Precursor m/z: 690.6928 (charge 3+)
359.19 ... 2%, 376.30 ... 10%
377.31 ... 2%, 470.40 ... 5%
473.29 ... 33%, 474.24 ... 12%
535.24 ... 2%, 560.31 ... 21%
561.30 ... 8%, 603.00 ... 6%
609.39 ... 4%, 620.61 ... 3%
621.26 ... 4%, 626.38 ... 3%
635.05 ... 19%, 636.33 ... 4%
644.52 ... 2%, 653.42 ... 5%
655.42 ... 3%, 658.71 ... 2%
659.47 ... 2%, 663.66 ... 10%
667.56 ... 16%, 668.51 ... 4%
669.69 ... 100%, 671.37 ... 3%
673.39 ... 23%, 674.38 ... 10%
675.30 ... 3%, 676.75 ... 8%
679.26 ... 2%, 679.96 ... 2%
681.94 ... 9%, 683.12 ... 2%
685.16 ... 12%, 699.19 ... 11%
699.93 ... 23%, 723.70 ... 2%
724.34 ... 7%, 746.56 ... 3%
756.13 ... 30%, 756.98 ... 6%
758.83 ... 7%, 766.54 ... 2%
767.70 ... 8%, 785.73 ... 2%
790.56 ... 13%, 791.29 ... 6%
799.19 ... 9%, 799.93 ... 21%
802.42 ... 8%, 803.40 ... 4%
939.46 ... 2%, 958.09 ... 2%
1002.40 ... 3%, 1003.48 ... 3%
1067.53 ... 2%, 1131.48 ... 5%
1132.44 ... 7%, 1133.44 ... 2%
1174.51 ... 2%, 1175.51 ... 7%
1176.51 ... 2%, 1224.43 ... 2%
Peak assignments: {"y(1)+": 376.30, "y(2)+": 473.29, "y(3)+": 560.31, "y(4)+": 673.39, "y(5)+": 802.42, "y(6)+": 939.46, "y(6)++": 470.40, "b(3)+": 653.42, "b(6)+": 1002.40, "b(7)+": 1131.48, "b(8)++": 635.05, "b(9)++": 699.19, "b(10)++": 756.13, "b(11)++": 799.19, "y(1)-NH3+": 359.19, "y(4)-H2O+": 655.42, "b(11)-H2O++ or y(11)++": 790.56, "y(1)+ iso1": 377.31, "y(2)+ iso1": 474.24, "y(3)+ iso1": 561.30, "y(4)+ iso1": 674.38, "y(5)+ iso1": 803.40}
Interpretation: (+229.16)-M(+15.99)LYYGEEHELSPK(+229.16) [secure]
Mods: a TMT 6/10/11-plex tag on the N-terminus, oxidation on M1 and a TMT 6/10/11-plex tag on K13; Formula: C88[13C]8H146N18[15N]2O28S; Precursor error: +1.0 ppm; Intensity explained: 43%; Bond coverage: 8 of 12; Source protein: Laminin subunit alpha-4 (LAMA4, Q16363); Residues: 402-414; Protein's organism: Homo sapiens; Residues whose order the peaks leave open: M1-Y3, Y4-E6

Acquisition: Sample species: Homo sapiens. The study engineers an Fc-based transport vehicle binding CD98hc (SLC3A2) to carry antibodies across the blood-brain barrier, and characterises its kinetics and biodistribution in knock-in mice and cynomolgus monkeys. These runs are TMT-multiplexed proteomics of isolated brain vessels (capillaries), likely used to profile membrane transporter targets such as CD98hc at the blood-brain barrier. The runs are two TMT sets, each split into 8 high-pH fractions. Proteins were cut into peptides with trypsin. Precursors were fragmented using CID; instrument: Orbitrap Fusion. Fragments were measured at unit resolution, so match them within 0.5 m/z.